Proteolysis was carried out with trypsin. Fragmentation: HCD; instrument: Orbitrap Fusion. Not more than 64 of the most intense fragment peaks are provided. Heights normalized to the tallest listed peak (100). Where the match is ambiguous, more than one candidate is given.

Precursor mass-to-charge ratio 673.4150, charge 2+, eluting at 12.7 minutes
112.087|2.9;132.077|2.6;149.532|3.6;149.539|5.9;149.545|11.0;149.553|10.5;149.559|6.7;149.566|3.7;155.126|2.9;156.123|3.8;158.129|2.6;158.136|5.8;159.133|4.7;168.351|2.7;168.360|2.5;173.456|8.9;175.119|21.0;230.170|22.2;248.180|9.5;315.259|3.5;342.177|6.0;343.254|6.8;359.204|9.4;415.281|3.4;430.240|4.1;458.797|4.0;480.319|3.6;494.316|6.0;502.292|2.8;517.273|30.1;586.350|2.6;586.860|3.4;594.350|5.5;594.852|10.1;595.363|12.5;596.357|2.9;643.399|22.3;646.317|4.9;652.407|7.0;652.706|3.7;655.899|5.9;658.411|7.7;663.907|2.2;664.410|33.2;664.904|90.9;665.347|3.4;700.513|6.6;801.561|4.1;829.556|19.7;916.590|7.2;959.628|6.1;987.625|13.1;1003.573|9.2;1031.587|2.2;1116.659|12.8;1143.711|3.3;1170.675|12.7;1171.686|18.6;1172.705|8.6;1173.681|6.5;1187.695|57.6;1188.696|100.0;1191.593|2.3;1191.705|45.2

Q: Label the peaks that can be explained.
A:
m/z 175.119: y_1 +R
m/z 359.204: y_3 +PS
m/z 430.240: y_4 +A
m/z 517.273: y_5 +S
m/z 646.317: y_6 +E
m/z 1003.573: y_7 +K[+229.1629]
m/z 502.292: y_7++
m/z 343.254: b_1 +[+229.1629]-L
m/z 700.513: b_2 +K[+229.1629]
m/z 829.556: b_3 +E
m/z 916.590: b_4 +S
m/z 458.797: b_4++
m/z 987.625: b_5 +A
m/z 494.316: b_5++
m/z 342.177: y_3-NH3
m/z 315.259: a_1
m/z 801.561: a_3
m/z 959.628: a_5
m/z 664.410: prec-H2O++
m/z 664.904: prec-NH3++
m/z 112.087: immonium R-NH3
m/z 230.170: cleaved tag

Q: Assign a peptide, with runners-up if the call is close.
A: [+229.1629]-LK[+229.1629]ESAPSR [0.99]

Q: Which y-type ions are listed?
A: y1, y3, y4, y5, y6 and y7.

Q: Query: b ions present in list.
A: b1, b2, b3, b4 and b5.

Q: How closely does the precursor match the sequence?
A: The calculated m/z is 673.4138, so the error is +1.7 ppm.

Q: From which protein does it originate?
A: Retinol dehydrogenase 11 (RDH11, Q8TC12), residues 164 to 171.